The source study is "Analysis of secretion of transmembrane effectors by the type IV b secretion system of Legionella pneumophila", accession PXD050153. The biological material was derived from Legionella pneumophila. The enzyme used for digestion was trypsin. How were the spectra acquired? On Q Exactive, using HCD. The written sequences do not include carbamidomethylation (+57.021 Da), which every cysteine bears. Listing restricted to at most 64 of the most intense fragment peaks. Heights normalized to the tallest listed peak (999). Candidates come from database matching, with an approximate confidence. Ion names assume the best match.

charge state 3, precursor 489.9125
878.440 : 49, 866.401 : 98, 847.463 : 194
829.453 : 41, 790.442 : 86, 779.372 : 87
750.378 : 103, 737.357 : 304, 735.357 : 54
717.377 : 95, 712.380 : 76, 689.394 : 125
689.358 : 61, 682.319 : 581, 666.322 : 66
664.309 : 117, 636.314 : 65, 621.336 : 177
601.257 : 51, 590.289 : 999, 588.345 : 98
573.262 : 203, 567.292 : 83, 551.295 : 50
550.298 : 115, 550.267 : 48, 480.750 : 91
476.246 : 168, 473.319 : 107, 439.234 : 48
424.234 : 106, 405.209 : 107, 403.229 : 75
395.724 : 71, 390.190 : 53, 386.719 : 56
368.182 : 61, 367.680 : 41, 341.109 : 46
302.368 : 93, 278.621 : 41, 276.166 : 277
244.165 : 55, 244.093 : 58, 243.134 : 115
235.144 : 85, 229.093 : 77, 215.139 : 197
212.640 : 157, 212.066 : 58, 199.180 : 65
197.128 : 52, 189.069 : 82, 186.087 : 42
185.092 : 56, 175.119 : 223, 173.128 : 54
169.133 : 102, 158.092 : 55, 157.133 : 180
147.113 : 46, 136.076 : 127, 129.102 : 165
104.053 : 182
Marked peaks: 175.119 is y1, 405.209 is y3, 476.246 is y4, 590.289 is y5, 689.358 is y6, 439.234 is b3, 567.292 is b4, 682.319 is b5, 779.372 is b6, 390.190 is b6²⁺, 878.440 is b7, 158.092 is y1-NH3, 573.262 is y5-NH3, 550.267 is b4-NH3, 664.309 is b5-H2O, 169.133 is internal PV-CO, 186.087 is internal NA, 197.128 is internal PV, 244.093 is internal QD, 136.076 is Y immonium
Top candidate: KFYQDPVNAETR 99%
Monoisotopic mass: 1466.7154 Da
Matched intensity: 42%
Bond coverage: 8 of 11
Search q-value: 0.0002
Precursor neutral mass: 1466.716 Da
Specificity: one end was not made by the enzyme